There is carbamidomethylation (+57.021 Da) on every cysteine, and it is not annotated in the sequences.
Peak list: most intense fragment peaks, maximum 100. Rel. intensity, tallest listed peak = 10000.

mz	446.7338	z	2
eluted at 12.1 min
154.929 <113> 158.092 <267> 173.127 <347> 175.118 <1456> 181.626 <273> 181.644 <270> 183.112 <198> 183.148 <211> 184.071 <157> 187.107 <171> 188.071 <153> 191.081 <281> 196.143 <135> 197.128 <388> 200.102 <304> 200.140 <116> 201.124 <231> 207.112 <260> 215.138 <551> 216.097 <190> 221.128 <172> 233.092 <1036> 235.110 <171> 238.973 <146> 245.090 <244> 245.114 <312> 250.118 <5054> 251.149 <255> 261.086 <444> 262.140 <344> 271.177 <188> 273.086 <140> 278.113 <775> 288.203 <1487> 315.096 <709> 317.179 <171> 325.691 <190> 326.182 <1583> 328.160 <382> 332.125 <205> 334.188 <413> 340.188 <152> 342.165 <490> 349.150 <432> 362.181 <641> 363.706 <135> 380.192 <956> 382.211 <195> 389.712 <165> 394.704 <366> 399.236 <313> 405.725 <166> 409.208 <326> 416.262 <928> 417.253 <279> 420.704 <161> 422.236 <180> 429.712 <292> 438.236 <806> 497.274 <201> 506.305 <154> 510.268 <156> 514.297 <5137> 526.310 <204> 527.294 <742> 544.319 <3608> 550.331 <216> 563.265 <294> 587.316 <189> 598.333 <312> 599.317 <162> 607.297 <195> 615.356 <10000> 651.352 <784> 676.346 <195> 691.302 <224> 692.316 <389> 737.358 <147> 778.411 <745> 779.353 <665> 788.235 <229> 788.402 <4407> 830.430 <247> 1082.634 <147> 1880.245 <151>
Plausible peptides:
1) NYAQQLR, near certain
Modifications: none; Molecular formula: C38H61N13O12; Precursor mass error: -3.6 ppm; Intensity explained: 49%; Backbone bonds with an ion: 6 of 6; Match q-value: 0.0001; Source protein: Suppressor of yeast profilin deletion (SYP1, P25623); Protein positions: 52-58; Taxon: Saccharomyces cerevisiae; Neutral mass: 891.453 Da; Order not shown by the fragments: none
Labelled peaks:
mz,ion
175.118,y1
288.203,y2
416.262,y3
544.319,y4
615.356,y5
778.411,y6
389.712,y6^2+
278.113,b2
349.150,b3
158.092,y1-NH3
271.177,y2-NH3
399.236,y3-NH3
526.310,y4-H2O
527.294,y4-NH3
598.333,y5-NH3
261.086,b2-NH3
332.125,b3-NH3
250.118,a2
200.102,int. AQ
328.160,int. AQQ

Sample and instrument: Species: Saccharomyces cerevisiae. Vacuole isolation from stationary-phase cells; digestion with the Preomics iST kit; label-free DDA on an Orbitrap Eclipse with FAIMS (-45/-65 V); Proteome Discoverer search against UniProt yeast, 1% FDR. Conditions of this sample: strain: BY4741; material: isolated vacuoles; genotype: vps35 deletion; time: stationary phase. Protease used: trypsin. Acquisition details: instrument Orbitrap Eclipse, fragmentation HCD.